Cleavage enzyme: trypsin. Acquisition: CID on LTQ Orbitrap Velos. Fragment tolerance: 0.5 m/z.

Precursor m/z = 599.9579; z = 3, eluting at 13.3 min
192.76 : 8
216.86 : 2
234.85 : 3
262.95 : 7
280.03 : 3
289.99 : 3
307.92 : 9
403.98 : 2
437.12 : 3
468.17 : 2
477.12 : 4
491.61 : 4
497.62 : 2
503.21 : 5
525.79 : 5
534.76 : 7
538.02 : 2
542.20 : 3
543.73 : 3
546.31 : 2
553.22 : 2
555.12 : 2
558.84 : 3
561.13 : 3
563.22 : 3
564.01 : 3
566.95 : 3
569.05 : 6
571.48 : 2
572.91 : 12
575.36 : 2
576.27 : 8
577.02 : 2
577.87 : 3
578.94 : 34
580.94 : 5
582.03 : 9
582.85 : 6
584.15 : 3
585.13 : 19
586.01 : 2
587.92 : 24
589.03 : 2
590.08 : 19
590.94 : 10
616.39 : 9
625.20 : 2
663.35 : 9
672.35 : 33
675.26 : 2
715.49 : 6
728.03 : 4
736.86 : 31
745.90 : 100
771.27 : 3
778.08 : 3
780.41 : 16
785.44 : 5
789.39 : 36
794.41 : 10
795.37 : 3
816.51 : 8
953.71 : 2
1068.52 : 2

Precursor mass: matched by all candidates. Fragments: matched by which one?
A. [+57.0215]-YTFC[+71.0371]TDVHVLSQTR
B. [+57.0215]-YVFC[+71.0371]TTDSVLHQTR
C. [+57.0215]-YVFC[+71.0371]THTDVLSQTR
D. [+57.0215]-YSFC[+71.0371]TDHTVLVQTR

Choice D, [+57.0215]-YSFC[+71.0371]TDHTVLVQTR. The number of matched b and y ions is 4 for A, 3 for B, 4 for C and 16 for D.

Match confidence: high
Ions assigned: 503.21 (y4), 534.76 (y9(2+)), 542.20 (b8(2+)), 585.13 (y10(2+)), 616.39 (y5), 663.35 (y11-18(2+)), 672.35 (y11(2+)), 715.49 (y6), 736.86 (y12-18(2+)), 745.90 (y12(2+)), 780.41 (y13-18(2+)), 789.39 (y13(2+)), 816.51 (y7), 953.71 (y8), 1068.52 (y9)